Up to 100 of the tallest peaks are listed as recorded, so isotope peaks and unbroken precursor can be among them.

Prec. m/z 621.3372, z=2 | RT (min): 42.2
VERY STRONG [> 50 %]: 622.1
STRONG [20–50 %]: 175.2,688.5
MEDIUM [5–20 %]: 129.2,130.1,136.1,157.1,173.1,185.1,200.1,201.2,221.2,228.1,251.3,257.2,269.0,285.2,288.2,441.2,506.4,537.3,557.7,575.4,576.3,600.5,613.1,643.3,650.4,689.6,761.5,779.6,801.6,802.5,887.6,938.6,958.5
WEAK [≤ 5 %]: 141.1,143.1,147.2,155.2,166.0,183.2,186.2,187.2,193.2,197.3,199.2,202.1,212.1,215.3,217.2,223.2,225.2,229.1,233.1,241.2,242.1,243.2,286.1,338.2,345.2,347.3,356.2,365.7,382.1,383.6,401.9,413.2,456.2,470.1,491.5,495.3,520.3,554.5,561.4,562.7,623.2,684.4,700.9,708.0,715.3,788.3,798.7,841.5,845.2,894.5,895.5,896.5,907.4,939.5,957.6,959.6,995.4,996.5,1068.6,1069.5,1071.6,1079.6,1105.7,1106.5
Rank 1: TAMHIIASELR (0.99)
Calculated mass: 1240.6598 Da
Mass error: +0.0 ppm
Cleavages seen: 6 of 10
Protein: Type III restriction enzyme (MSMEI_1204, I7F7X4)
Taxon: Mycolicibacterium smegmatis
Neutral mass: 1240.660 Da
Ion assignments: y1 at 175.2, y5 at 575.4, y6 at 688.5, y7 at 801.6, y8 at 938.6, y8²⁺ at 470.1, b2 at 173.1, b4 at 441.2, b2-H2O at 155.2, a4 at 413.2, y6 iso1 at 689.6, y8 iso1 at 939.5

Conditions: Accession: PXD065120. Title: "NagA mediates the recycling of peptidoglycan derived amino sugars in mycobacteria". The analysed material came from Mycolicibacterium smegmatis. Sample details: material: whole cells; medium: Middlebrook 7H9; time: mid-exponential phase (OD600 0.8); genotype: wild type. For digestion, trypsin was used. Instrument of acquisition: Orbitrap Fusion. Fragment masses are of low resolution, good to about 0.5 m/z.